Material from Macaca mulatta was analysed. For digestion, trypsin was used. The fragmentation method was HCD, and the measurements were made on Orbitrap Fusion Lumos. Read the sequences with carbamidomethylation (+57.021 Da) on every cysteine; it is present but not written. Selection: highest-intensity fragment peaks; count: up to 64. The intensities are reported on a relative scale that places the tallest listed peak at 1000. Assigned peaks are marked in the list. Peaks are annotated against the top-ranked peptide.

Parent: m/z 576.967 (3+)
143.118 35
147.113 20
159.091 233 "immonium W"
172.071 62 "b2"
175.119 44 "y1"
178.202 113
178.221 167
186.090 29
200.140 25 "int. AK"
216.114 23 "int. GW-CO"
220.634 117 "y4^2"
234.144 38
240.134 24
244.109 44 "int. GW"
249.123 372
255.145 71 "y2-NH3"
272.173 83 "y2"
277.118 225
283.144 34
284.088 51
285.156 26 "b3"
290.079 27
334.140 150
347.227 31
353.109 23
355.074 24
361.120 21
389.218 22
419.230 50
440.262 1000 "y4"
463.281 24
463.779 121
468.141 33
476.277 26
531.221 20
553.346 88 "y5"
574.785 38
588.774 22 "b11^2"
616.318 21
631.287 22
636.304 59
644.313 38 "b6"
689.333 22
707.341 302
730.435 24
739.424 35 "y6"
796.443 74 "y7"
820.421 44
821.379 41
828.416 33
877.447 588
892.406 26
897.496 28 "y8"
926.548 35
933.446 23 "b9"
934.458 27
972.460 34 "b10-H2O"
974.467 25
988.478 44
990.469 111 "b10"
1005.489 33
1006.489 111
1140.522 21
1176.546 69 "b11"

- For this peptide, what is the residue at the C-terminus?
  Residue: arginine (R).

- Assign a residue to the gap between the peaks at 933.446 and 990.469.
  Here the gap is 57.023, a match for glycine (G) with its residue mass of 57.021.

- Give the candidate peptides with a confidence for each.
  * GNIAKCTSTGWIPAPR (secure)
Probably mixed in: FEGIACEISK/2 at m/z 577.28, with 147.113 y1; 234.144 y2; 277.118 b2; 334.140 b3; 347.227 y3; 636.304 y5; 707.341 y6; 820.421 y7; 877.447 y8; 1006.489 y9